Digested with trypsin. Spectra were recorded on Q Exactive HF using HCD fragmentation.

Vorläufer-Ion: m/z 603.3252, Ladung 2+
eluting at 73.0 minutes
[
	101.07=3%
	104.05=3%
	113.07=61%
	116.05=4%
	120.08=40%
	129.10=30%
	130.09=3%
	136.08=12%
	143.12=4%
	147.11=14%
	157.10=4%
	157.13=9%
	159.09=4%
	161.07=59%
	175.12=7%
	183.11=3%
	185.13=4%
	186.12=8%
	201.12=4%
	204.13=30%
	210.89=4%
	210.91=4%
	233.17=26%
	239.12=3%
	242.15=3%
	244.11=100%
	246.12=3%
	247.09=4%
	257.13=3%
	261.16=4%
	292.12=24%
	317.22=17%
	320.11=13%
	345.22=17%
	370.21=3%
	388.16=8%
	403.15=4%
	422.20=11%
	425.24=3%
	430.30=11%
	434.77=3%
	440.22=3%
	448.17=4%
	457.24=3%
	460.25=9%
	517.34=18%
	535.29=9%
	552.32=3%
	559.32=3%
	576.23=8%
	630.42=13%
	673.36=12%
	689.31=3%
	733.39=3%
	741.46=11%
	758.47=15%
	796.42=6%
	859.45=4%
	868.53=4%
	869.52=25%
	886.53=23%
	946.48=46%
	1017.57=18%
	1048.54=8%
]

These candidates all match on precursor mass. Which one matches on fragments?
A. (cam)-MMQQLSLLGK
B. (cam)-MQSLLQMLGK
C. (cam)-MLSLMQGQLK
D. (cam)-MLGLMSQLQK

Candidate A. b and y ions matched: 13 for A, 4 for B, 2 for C and 2 for D.

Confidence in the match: 85%
Runners-up: M(cam)MQQLSLLGK, probability 5%
Fragment annotation (best match): 161.07 (a1) | 204.13 (y2) | 129.10 (y1-H2O) | 869.52 (y8-NH3) | 292.12 (a2) | 886.53 (y8) | 1017.57 (y9) | 517.34 (y5) | 317.22 (y3) | 758.47 (y7) | 147.11 (y1) | 320.11 (b2) | 630.42 (y6) | 430.30 (y4) | 741.46 (y7-NH3) | 186.12 (y2-H2O) | 576.23 (b4) | 448.17 (b3) | 868.53 (y8-H2O) | 130.09 (y1-NH3) | 457.24 (internal QQLS) | 101.07 (imm(Q)) | 434.77 (y8-H2O^2) | 370.21 (internal QQL) | 104.05 (imm(M)) | 689.31 (b5)